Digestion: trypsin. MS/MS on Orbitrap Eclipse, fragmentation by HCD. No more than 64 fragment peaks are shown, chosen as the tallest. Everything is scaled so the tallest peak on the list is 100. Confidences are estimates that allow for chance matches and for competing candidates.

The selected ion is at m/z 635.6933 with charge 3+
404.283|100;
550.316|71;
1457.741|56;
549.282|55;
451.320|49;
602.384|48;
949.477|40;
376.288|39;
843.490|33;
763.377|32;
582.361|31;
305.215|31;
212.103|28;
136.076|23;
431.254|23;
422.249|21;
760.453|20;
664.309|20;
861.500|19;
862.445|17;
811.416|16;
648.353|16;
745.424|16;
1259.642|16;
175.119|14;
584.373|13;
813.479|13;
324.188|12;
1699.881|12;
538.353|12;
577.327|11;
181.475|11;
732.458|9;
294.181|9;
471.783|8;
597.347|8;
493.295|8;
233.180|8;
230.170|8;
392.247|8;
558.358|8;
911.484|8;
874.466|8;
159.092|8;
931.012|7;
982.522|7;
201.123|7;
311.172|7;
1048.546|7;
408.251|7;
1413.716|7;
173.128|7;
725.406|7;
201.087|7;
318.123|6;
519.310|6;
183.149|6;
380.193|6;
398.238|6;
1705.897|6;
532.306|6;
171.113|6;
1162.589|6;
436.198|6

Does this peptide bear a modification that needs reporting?
Yes. Reportable: a TMTpro tag on the N-terminus and a TMTpro tag on K12.

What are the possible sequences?
1. [+304.2071]-STGPITVAEYMK[+304.2071] [99%]

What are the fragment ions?
ion	m/z
y1	451.320
y2	582.361
y3	745.424
y4	874.466
b1	392.247
b2	493.295
b3	550.316
b5	760.453
b6	861.500
b3-H2O	532.306
b6-H2O	843.490
a5	732.458
imm. Y	136.076
whole tag	305.215

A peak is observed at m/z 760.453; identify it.
The peak at m/z 760.453 is assigned to b5, which represents the first 5 residues (STGPI), charge 1+.

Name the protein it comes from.
Protein arginine methyltransferase NDUFAF7, mitochondrial (NDUFAF7, Q7L592, Homo sapiens), residues 53 to 64 (other genes whose proteins hold it: 1).

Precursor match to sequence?
The computed m/z is 635.6931; the error is therefore +0.3 ppm.